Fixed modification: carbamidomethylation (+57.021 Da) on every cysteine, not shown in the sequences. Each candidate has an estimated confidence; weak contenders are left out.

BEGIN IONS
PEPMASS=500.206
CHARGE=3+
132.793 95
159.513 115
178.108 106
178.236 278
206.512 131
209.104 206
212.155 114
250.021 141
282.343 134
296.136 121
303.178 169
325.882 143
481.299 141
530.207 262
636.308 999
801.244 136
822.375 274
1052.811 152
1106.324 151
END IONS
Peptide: AHSSM(ox)M(ox)GEGFEQR (confidence 99%)
Modifications: oxidation on M5 and oxidation on M6
Formula: C59H91N19O23S2
Theoretical neutral mass: 1497.5977 Da
Bond coverage: 6 of 12
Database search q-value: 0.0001
Neutral mass: 1497.596 Da
Stretches of unproven order: A1-H2, S4-M5, G7-E8, G9-E11, Q12-R13
Explained peaks: b(2) 209.104 | b(3) 296.136 | y(2) 303.178 | b(5) 530.207 | y(5) 636.308 | y(7) 822.375

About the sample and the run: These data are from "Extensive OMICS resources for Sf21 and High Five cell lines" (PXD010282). Species in the dataset: Spodoptera frugiperda and Trichoplusia ni. The sample: strain: High Five; material: cells; extract: tryptic peptides, high pH reversed-phase prefractionated; method: MaxQuant Andromeda peak list, HCD FTMS. Enzyme: trypsin. The software merged each recognised isotope cluster into one peak at charge 1.